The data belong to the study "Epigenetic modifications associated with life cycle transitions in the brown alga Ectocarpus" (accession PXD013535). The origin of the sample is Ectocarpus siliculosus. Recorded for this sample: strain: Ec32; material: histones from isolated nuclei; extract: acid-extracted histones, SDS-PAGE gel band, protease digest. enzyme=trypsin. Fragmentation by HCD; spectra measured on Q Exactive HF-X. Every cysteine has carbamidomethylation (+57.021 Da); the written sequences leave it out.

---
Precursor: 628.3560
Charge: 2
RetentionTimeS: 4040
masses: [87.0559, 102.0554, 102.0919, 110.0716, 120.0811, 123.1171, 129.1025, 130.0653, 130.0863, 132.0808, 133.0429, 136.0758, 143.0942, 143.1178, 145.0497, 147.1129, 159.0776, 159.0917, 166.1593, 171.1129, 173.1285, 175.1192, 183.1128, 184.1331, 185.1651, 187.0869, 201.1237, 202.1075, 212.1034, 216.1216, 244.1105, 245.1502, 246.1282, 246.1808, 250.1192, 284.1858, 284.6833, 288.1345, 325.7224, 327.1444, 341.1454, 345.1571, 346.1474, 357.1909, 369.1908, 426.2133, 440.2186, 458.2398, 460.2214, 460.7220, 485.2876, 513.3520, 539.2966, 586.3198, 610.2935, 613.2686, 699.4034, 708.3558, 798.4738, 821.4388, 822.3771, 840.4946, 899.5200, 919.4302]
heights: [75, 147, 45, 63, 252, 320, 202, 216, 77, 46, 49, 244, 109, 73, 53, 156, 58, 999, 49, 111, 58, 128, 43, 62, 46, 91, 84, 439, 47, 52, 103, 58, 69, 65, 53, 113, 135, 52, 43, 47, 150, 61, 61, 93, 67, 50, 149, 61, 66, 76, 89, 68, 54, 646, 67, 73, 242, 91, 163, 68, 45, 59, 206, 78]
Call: LGWTVIPNEVK
Confidence: 99%
PTMs: none
Formula: C59H94N14O16
Calculated mass: 1254.6972 Da
Precursor error: +0.2 ppm
Bond coverage: 7 of 10
Protein: LL-diaminopimelate aminotransferase diaminopimelate aminotransferase (DAPAT, D7FJC6)
Protein positions: 321-331
Species: Ectocarpus siliculosus
Stretches of unproven order: L1-G2, P7-E9
Fragment matches: 147.1129: y1, 246.1808: y2, 586.3198: y5, 699.4034: y6, 798.4738: y7, 899.5200: y8, 171.1129: b2, 357.1909: b3, 458.2398: b4, 129.1025: y1-H2O, 130.0863: y1-NH3, 539.2966: b5-H2O, 143.1178: a2, 327.1444: int. GWT-H2O, 341.1454: int. PNE, 345.1571: int. GWT, 87.0559: immonium N, 102.0554: immonium E, 159.0917: immonium W